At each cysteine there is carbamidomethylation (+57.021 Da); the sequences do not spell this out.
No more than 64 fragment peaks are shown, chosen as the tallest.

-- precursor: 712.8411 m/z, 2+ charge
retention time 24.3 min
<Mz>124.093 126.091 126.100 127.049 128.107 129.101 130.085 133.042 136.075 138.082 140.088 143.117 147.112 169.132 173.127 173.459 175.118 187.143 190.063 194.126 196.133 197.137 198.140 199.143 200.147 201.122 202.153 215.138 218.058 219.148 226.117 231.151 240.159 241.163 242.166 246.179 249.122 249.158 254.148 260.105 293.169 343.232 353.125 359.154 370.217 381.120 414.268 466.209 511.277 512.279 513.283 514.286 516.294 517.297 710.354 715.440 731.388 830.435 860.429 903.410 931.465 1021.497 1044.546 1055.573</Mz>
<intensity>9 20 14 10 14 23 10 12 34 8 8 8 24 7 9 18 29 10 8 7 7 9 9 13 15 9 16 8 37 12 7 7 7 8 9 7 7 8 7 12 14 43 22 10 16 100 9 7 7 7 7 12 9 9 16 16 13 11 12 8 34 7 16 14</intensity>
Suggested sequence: CGYIAESETAPVK (prob. 99%)
Modified residues: only the fixed ones; Calculated mass: 1423.6653 Da; Explained intensity: 44%; Backbone bonds with an ion: 9 of 12; Measured neutral mass: 1423.668 Da; Peptide ends: one end was not made by the enzyme; Order not fixed by the main ion series: C1-G2, S7-T9
Interpreted peaks: y1-H2O = 129.101 | y1-NH3 = 130.085 | a1 = 133.042 | Y immonium = 136.075 | y1 = 147.112 | a2 = 190.063 | b2 = 218.058 | y2 = 246.179 | y3 = 343.232 | a3 = 353.125 | b3 = 381.120 | y4 = 414.268 | y7 = 731.388 | y8 = 860.429 | y9 = 931.465 | y10 = 1044.546

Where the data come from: Recorded for this sample: organism: mouse gut microbiome with Escherichia coli spike-in; material: feces peptides spiked with E. coli peptides; treatment: 13C-labeled E. coli peptide spike-in; dose: 50 atom% 13C. The protein sample was treated with trypsin for digestion. The spectra come from Orbitrap Fusion, and fragmentation was by HCD.